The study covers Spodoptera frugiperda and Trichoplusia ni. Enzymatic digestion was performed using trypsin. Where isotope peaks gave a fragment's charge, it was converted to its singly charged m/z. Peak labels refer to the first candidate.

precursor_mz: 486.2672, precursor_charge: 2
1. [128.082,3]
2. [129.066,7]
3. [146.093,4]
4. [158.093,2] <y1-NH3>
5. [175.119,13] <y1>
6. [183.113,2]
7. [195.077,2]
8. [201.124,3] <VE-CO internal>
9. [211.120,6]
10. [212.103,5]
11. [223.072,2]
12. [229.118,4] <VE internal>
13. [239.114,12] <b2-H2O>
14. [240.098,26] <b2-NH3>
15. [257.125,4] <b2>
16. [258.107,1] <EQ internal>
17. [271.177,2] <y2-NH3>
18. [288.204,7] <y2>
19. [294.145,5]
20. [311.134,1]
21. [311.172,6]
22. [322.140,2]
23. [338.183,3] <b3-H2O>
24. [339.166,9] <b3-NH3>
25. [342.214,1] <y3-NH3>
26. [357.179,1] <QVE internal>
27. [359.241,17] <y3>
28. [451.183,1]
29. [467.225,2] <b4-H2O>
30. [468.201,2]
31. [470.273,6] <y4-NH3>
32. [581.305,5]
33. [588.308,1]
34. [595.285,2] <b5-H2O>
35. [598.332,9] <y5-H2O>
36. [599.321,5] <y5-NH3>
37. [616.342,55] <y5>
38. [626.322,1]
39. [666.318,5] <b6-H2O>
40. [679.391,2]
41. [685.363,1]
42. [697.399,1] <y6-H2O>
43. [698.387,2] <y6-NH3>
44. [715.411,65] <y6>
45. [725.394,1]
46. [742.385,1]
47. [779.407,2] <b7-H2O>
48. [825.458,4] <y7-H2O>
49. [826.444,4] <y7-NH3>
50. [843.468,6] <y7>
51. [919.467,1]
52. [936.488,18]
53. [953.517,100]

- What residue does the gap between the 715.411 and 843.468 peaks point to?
  The spacing of 128.057 matches glutamine (Q), whose residue mass is 128.059.

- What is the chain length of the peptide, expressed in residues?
  8 residues.

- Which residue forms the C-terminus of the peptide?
  Arginine, symbol R.

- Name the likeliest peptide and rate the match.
  QQVEQALR
Confidence: 99%

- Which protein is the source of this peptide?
  UV excision repair protein RAD23 (LOC118267122, A0A2H1W996, Spodoptera frugiperda), residues 146 to 153; the same sequence is also encoded elsewhere (other genes: 1).

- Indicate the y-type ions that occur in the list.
  y1, y2, y3, y5, y6 and y7.

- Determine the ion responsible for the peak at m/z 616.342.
  At m/z 616.342: y5, corresponding to the last 5 residues (EQALR), charge 1+.